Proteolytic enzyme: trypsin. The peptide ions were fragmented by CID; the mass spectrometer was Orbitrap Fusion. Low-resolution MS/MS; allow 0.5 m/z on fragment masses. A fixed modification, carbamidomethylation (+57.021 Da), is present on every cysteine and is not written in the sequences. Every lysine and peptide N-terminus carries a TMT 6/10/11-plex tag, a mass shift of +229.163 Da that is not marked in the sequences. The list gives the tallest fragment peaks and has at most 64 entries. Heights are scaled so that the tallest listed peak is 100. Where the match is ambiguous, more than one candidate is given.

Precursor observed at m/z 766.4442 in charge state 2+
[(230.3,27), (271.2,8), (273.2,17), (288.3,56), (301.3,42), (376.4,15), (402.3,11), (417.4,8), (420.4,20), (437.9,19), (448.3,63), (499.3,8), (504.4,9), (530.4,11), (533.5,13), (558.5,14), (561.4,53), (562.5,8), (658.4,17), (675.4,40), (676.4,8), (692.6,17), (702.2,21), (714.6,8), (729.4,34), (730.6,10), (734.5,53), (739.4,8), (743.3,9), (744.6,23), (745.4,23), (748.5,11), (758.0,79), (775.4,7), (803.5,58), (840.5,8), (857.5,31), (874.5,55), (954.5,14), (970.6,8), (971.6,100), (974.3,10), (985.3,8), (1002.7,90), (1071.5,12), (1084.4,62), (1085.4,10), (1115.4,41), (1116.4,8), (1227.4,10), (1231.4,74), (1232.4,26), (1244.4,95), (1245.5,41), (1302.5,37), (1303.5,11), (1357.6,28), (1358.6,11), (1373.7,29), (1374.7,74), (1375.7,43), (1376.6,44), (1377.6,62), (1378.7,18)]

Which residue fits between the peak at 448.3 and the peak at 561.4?
Subtraction gives 113.1, which matches the residue mass of leucine or isoleucine (L/I) (113.1).

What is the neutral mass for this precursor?
Subtract 1.00728 from the m/z and multiply the result by 2: 1530.874 Da.

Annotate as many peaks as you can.
271.2: y_2-NH3, 273.2: a_1, 288.3: y_2, 301.3: b_1, 417.4: y_3, 420.4: a_2 or y_7-H2O++, 448.3: b_2, 530.4: y_4, 533.5: a_3, 561.4: b_3, 562.5: b_3 iso1, 658.4: y_5 or b_4-NH3, 675.4: b_4, 676.4: b_4 iso1, 729.4: y_6, 730.6: y_6 iso1, 775.4: a_5, 803.5: b_5, 840.5: y_7-NH3, 857.5: y_7, 874.5: b_6, 954.5: y_8-NH3, 971.6: y_8, 985.3: b_7-NH3, 1002.7: b_7, 1084.4: y_9, 1085.4: y_9 iso1, 1231.4: y_10, 1232.4: y_10 iso1, 1357.6: b_10, 1358.6: b_10 iso1

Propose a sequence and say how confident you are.
  AFLNQAQIELR (near certain)

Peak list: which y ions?
y2, y3, y4, y6, y7, y8, y9 and y10.